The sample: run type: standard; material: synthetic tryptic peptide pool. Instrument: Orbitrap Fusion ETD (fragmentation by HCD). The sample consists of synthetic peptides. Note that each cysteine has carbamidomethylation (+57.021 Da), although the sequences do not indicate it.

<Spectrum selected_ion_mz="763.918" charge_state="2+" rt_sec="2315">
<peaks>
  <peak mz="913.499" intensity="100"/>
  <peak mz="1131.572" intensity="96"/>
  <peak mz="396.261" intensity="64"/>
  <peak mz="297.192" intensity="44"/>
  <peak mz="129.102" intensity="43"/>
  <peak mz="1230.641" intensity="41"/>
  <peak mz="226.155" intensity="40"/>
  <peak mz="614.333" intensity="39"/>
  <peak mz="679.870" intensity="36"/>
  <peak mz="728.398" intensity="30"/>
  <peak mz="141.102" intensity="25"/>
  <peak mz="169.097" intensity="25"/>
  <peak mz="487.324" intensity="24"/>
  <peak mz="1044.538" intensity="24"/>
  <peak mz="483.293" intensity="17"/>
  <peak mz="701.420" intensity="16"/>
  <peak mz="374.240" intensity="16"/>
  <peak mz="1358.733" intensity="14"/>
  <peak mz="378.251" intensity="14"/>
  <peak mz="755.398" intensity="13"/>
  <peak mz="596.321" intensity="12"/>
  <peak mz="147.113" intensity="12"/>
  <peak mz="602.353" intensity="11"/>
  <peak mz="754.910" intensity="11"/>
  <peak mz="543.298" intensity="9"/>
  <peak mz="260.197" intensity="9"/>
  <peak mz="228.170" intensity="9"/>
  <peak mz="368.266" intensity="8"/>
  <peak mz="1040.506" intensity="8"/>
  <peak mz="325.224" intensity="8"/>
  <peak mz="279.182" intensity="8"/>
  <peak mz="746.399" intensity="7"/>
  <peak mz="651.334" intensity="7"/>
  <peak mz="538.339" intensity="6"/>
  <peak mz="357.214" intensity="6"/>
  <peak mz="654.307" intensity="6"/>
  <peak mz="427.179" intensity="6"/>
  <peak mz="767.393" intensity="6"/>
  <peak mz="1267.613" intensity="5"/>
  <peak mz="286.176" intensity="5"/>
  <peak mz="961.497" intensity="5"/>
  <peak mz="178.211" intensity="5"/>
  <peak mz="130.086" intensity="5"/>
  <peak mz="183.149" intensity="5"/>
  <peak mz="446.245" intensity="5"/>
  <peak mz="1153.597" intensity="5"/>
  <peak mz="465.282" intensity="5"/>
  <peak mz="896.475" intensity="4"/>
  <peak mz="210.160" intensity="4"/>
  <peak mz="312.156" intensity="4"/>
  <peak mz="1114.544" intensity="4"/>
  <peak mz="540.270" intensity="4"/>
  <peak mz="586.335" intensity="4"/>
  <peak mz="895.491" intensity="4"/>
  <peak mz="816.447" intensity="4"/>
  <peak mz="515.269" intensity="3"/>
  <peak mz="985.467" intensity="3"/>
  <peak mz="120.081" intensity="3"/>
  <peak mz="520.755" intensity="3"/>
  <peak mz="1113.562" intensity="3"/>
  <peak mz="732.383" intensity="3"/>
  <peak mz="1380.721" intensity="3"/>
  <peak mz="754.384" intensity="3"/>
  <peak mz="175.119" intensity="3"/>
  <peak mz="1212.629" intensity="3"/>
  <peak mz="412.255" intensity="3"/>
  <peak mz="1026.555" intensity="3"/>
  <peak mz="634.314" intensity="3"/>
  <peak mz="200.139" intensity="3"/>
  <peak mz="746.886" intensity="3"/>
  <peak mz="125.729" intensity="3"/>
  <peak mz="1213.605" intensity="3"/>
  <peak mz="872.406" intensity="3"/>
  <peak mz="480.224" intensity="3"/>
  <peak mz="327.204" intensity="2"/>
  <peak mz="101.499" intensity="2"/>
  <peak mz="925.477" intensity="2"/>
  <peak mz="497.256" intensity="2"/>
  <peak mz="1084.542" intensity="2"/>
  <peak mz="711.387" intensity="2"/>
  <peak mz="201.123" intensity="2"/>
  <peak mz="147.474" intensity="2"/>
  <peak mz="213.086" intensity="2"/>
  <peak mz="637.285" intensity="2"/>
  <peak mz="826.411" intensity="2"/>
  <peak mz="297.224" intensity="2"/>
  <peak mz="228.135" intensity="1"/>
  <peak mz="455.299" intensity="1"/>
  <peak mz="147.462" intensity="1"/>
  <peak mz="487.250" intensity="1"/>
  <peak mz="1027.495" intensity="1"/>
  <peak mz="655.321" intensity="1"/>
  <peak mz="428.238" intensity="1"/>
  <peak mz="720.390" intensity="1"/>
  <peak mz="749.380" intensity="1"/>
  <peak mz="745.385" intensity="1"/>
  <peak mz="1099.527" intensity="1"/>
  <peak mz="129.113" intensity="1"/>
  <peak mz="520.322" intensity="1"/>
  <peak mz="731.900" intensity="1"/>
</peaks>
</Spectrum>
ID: APKVSMPDVDLNLK
Estimated probability: 0.99
Not ruled out: n/a
Modified residues: none; Formula: C67H115N17O21S; Theoretical neutral mass: 1525.8174 Da; Matched intensity: 88%; Cleavages seen: 13 of 13; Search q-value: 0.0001; Neutral mass: 1525.821 Da; Order taken from the database: none
Interpreted peaks:
y8	913.499
y10	1131.572
b4	396.261
b3	297.192
y1-H2O	129.102
y11	1230.641
PK internal	226.155
b6	614.333
y12 2+	679.870
y13 2+	728.398
a2	141.102
b2	169.097
y4	487.324
y9	1044.538
b5	483.293
y6	701.420
y3	374.240
y12	1358.733
b4-H2O	378.251
p-NH3 2+	755.398
b6-H2O	596.321
y1	147.113
y5	602.353
p-H2O 2+	754.910
PKVSM internal	543.298
y2	260.197
KV internal	228.170
a4	368.266
b10	1040.506
PKV internal	325.224
b3-H2O	279.182
y3-NH3	357.214
PDVDLN internal	654.307
PDVD internal	427.179
y1-NH3	130.086
KVSM internal	446.245
b11	1153.597
b5-H2O	465.282
y8-NH3	896.475
PDV internal	312.156
y10-NH3	1114.544
PDVDL internal	540.270
a6	586.335
y8-H2O	895.491
y7	816.447
b10 2+	520.755
y10-H2O	1113.562
b13	1380.721
y11-H2O	1212.629
PKVS internal	412.255
LN-CO internal	200.139
y11-NH3	1213.605
b9	925.477
b7	711.387
PD internal	213.086
b8	826.411
LN internal	228.135
a5	455.299
PDVDLN internal isotope	655.321